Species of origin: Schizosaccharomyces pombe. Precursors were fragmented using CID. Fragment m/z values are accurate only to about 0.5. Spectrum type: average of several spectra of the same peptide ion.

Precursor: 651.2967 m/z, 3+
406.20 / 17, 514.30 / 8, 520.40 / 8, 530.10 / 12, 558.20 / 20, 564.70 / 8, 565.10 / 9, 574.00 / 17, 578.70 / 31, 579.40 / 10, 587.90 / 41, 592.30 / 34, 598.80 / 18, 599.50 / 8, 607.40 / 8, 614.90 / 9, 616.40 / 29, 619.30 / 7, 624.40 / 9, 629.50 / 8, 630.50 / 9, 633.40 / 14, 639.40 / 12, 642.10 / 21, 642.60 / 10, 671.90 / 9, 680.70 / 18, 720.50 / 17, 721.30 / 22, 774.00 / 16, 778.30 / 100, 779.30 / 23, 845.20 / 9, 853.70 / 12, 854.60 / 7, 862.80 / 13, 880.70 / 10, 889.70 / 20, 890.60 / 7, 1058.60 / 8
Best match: YSHWTAVESLGEWC(cam)AR
Confidence: 99%
Alternatives: -
PTMs: carbamidomethylation on C14
Chemical formula: C87H122N24O26S
Theoretical neutral mass: 1950.8683 Da
Intensity explained: 54%
Bond coverage: 6 of 15
Protein match: Carbamoyl phosphate synthase arginine-specific small chain (arg5, O60060)
Protein positions: 140-155
Order taken from the database: Y1-T5, A6-L10, C14-A15
Annotated peaks:
y3 406.20
b10-H2O 2+ 578.70
b10 2+ 587.90
y4 592.30
b11-H2O 2+ 607.40
b11 2+ 616.40
y11 2+ 639.40
b12-H2O 2+ 671.90
y5 721.30
b13 2+ or y13-H2O 2+ 774.00
y6 778.30
y6 13C 779.30
b15 2+ 889.70